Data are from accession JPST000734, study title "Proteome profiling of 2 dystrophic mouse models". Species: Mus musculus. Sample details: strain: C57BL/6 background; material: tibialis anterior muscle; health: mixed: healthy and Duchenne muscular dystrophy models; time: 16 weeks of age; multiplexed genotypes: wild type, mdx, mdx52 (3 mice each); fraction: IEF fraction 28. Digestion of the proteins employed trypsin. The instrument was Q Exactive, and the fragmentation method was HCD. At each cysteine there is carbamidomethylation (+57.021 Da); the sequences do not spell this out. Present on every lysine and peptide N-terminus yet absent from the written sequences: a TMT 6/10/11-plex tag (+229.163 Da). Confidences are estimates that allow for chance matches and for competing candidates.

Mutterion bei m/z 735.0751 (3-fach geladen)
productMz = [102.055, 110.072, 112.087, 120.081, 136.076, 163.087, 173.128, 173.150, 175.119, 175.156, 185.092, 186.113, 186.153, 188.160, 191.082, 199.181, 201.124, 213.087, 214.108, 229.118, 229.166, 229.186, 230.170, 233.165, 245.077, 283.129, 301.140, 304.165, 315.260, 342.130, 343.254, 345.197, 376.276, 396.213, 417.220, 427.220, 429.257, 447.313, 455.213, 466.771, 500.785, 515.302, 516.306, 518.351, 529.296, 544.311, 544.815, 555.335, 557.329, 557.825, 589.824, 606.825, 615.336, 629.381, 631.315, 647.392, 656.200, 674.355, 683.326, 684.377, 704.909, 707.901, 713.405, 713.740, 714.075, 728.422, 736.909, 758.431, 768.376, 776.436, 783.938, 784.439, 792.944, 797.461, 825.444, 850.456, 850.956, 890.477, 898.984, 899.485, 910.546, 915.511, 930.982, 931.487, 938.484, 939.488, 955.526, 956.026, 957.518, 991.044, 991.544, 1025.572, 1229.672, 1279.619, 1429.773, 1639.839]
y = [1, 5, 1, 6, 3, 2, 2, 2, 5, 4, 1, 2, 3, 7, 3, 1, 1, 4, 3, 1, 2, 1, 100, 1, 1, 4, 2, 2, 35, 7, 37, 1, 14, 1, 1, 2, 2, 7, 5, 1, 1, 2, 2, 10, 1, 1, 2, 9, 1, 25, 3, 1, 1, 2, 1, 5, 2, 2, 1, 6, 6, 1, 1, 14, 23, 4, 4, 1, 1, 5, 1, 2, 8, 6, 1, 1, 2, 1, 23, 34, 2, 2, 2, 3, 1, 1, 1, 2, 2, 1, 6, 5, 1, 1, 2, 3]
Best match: IPDEIIDM(ox)VREEAAK
Estimated confidence: almost certain, 99%
Modifications: oxidation on M8; Calculated mass: 2202.1972 Da; Precursor error: +2.9 ppm; Intensity explained: 73%; Bonds covered: 13 of 14; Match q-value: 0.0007; From protein: U6 snRNA-associated Sm-like protein LSm4 (Lsm4, Q9QXA5); Protein's organism: Mus musculus; Observed mass: 2202.203 Da; Order not fixed by the main ion series: P2-D3
Ion assignments: 102.06 immonium E, 112.09 immonium R-NH3, 230.17 cleaved tag, 315.26 a1, 342.13 internal PDE, 343.25 b1, 376.28 y1, 447.31 y2, 455.21 internal PDEI, 466.77 y6++, 516.31 y7++, 518.35 y3, 555.34 b3, 557.83 y8-CH4SO++, 589.82 y8++, 629.38 y4-H2O, 647.39 y4, 683.33 internal PDEIID, 684.38 b4, 713.74 prec-CH4SO+++, 714.08 prec-CH4SO+++ 13C, 758.43 y5-H2O, 776.44 y5, 797.46 b5, 898.98 y14-CH4SO++, 899.49 y14-CH4SO++ 13C, 910.55 b6, 915.51 y6-NH3, 930.98 y14++, 931.49 y14++ 13C, 1025.57 b7, 1229.67 y9-CH4SO